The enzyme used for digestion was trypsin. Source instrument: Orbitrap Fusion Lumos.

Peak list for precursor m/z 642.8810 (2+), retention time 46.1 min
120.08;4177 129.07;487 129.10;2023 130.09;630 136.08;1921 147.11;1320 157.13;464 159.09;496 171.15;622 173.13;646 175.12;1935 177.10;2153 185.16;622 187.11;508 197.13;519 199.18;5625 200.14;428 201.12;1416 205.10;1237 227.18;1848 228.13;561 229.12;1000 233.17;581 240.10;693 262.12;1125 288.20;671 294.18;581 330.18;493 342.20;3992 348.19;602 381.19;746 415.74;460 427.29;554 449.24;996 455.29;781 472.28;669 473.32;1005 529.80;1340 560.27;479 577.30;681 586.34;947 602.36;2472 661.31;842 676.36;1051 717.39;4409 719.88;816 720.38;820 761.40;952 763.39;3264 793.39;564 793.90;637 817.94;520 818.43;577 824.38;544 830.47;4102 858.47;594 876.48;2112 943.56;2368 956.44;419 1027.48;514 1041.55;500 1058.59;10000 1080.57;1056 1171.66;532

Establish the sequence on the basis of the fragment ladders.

Precursor at m/z 642.8810 and 2+, hence neutral mass 1283.747 Da.

y ladder as read from the C-terminus, with water plus a proton (19.018) as the base:
y1 175.12: +156.10 = R
y(n) 473.32: +298.20 = an unassigned stretch
y(n) 602.36: +129.04 = E
y(n) 717.39: +115.03 = D
y(n) 830.47: +113.08 = L/I
y(n) 943.56: +113.09 = L/I
y(n) 1058.59: +115.03 = D
y(n) 1171.66: +113.07 = L/I
From the final y ion to the full peptide (MH+): 113.09 = L/I

From the N-terminus, the b series, with one proton (1.007) as its origin:
b2 227.18: +226.17 = a gap consistent with L/I + L/I
b3 342.20: +115.02 = D
b4 455.29: +113.09 = L/I

That gives LLDLLDE<gap 298.20>R; these steps do not settle the rest. L = Leu or Ile.

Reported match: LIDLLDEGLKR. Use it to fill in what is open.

- GLK: calculated 298.200, observed 298.20
The peptide's calculated mass is 1283.745 Da.

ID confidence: 99%
Peak labels:
175.12  y(1)
199.18  a(2)
201.12  internal ID-CO
227.18  b(2)
229.12  internal ID
342.20  b(3)
415.74  y(7)(2+)
427.29  a(4)
455.29  b(4)
472.28  y(8)(2+)
473.32  y(4)
529.80  y(9)(2+)
586.34  y(10)(2+)
602.36  y(5)
717.39  y(6)
830.47  y(7)
943.56  y(8)
1041.55  y(9)-NH3
1058.59  y(9)
1171.66  y(10)